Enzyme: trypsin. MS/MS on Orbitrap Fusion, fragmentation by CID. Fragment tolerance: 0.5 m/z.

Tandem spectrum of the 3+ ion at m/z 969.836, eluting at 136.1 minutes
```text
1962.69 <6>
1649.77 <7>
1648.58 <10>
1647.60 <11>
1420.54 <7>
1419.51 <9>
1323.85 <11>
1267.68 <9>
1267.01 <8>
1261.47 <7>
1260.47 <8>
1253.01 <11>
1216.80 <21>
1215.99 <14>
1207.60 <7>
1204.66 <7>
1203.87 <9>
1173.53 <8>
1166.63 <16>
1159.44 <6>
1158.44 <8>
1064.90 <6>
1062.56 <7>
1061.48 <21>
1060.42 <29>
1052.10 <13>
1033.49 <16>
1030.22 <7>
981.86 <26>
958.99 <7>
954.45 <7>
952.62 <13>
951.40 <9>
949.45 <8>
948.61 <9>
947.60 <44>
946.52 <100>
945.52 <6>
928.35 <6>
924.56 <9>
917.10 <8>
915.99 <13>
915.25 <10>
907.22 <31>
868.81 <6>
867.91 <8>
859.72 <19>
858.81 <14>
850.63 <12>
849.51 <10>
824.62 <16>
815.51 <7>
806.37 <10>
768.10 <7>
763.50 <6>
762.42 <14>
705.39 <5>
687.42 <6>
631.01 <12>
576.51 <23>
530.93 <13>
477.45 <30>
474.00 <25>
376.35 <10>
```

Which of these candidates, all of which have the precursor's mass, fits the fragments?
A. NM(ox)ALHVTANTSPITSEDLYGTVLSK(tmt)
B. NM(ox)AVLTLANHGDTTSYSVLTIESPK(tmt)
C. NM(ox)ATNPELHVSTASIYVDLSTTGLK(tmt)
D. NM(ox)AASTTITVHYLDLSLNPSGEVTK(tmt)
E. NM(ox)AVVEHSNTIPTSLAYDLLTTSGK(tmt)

D, sequence NM(ox)AASTTITVHYLDLSLNPSGEVTK(tmt).

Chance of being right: 99%
Ions assigned:
376.35,y(1)
474.00,y(7)++ or b(5)-NH3
477.45,y(2)
530.93,y(8)++
576.51,y(3)
631.01,y(10)++
705.39,y(4)
762.42,y(5)
763.50,y(5) 13C
768.10,b(14)++
806.37,b(8)
815.51,b(15)-H2O++
824.62,b(15)++
849.51,y(6)
858.81,b(16)-H2O++
867.91,b(16)++
907.22,b(9)
924.56,b(17)++
946.52,y(7)
947.60,y(7) 13C
951.40,y(15)++
981.86,b(18)++
1030.22,b(19)++
1060.42,y(8)
1061.48,y(8) 13C
1158.44,y(19)++ or b(22)-NH3++
1166.63,b(22)++
1173.53,y(9)
1215.99,b(23)++
1253.01,y(21)++
1260.47,y(10)
1261.47,y(10) 13C
1267.01,b(24)++
1323.85,y(23)++
1419.51,b(13)
1420.54,b(13) 13C
1647.60,b(15)
1648.58,b(15) 13C